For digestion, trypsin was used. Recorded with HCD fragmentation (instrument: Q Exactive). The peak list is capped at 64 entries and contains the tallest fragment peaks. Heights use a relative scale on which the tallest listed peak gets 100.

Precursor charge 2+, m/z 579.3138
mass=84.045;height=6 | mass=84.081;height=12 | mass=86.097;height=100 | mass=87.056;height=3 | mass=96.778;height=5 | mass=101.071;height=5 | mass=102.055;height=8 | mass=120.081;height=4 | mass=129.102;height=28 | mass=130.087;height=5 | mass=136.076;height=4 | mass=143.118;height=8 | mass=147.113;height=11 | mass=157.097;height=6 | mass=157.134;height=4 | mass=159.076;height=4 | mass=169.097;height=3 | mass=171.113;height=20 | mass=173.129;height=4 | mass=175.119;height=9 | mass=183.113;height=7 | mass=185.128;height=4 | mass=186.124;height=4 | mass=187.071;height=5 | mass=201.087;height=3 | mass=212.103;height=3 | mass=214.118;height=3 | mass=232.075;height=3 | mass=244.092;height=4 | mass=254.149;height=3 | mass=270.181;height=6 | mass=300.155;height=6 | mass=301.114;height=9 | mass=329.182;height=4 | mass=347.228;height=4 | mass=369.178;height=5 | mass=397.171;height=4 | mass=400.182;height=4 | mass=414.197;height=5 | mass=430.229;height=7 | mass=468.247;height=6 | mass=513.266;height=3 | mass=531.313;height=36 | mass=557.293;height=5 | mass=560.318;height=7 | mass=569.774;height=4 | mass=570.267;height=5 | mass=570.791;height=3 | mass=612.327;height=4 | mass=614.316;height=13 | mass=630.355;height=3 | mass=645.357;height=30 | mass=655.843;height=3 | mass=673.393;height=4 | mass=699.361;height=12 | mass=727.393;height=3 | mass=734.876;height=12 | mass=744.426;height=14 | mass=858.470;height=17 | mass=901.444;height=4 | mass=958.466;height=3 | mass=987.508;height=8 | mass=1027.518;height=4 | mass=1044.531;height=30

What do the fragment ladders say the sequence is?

The neutral mass is 1156.613 Da for the 2+ precursor at m/z 579.3138.

y series, C-terminal end first, starting from the mass of water plus a proton (19.018):
y1 147.113: +128.095 = K
y3 347.228: +200.115 = tentatively L/I + S, or T + V, order unknown
y5 531.313: +184.085 = tentatively P + S, order unknown
y6 645.357: +114.044 = N
y7 744.426: +99.069 = V
y8 858.470: +114.044 = N
y9 987.508: +129.038 = tentatively E
y10 1044.531: +57.023 = G
From the last y ion to the whole peptide (MH+): 113.09 = L/I

b series, read from the N-terminus, starting from a proton (1.007):
b2 171.113: +170.106 = tentatively A + V, or G + L/I, order unknown
b3 300.155: +129.042 = tentatively E
b4 414.197: +114.042 = N
b5 513.266: +99.069 = V

Partial sequence: LG<gap 129.042>NVN<gap 184.085><gap 200.115>K. L = Leu or Ile.

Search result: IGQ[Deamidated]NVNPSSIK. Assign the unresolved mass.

129.042: Q[Deamidated], 129.043 by calculation
184.085: PS, 184.085 by calculation
200.115: SI, 200.116 by calculation
The whole peptide comes to 1156.609 Da, against 1156.613 measured.

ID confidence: high, 99%
Peak labels: [(84.081, "immonium K-NH3"), (86.097, "immonium L/I"), (87.056, "immonium N"), (129.102, "y1-H2O"), (130.087, "y1-NH3"), (143.118, "a2"), (147.113, "y1"), (159.076, "internal GQ[Deamidated]-CO"), (171.113, "b2"), (186.124, "internal NV-CO"), (187.071, "internal GQ[Deamidated]"), (212.103, "internal NP"), (214.118, "internal NV"), (244.092, "internal Q[Deamidated]N"), (300.155, "b3"), (301.114, "internal GQ[Deamidated]N"), (347.228, "y3"), (397.171, "b4-NH3"), (400.182, "internal GQ[Deamidated]NV"), (414.197, "b4"), (513.266, "b5"), (531.313, "y5"), (645.357, "y6"), (727.393, "y7-NH3"), (744.426, "y7"), (858.470, "y8"), (987.508, "y9"), (1044.531, "y10")]